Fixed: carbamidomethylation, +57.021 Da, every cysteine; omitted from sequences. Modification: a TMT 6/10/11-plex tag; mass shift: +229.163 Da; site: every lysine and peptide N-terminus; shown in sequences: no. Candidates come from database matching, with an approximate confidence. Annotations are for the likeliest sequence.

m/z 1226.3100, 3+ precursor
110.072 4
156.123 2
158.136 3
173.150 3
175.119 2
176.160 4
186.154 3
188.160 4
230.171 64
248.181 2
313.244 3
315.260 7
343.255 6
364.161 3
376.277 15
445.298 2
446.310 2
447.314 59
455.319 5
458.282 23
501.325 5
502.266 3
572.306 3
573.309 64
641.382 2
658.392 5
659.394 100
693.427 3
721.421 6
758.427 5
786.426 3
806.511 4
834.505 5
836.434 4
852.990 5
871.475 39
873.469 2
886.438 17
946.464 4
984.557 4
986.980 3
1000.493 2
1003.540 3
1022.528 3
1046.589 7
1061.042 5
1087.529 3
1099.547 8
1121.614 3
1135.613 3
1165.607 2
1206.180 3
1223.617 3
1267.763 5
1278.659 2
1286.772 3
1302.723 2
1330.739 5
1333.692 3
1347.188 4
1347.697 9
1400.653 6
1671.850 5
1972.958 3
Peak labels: 376.277: y1, 447.314: y2, 659.394: y4, 871.475: y6, 984.557: y7, 1121.614: y8, 852.990: y11++, 1003.540: y13++, 343.255: b1, 458.282: b2, 573.309: b3, 886.438: b6, 1330.739: b8, 1671.850: b11, 836.434: b11++, 1972.958: b13, 986.980: b13++, 1165.607: b14++, 1278.659: b16++, 1347.188: b17++, 641.382: y4-H2O, 315.260: a1, 364.161: int PEH, 445.298: int SK, 455.319: int KP, 721.421: int KPEH, 758.427: int PTDSK, 1000.493: int PEDWDK, 110.072: imm H, 230.171: whole tag, 1347.697: b17++ isotope
Peptide: IDDPTDSKPEDWDKPEHIPDPDAK (prob. 0.99)
Modified residues: only the fixed ones; Calculated mass: 3675.9080 Da; Precursor error: +0.1 ppm; Intensity explained: 80%; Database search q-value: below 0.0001; Source protein: Calreticulin (Calr, P14211); Organism: Mus musculus; Measured neutral mass: 3675.908 Da

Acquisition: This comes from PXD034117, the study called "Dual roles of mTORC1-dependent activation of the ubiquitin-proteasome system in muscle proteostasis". Sample species: Mus musculus. The sample: material: skeletal muscle. Protein digestion was performed with trypsin. What were the spectra measured on? Q Exactive HF.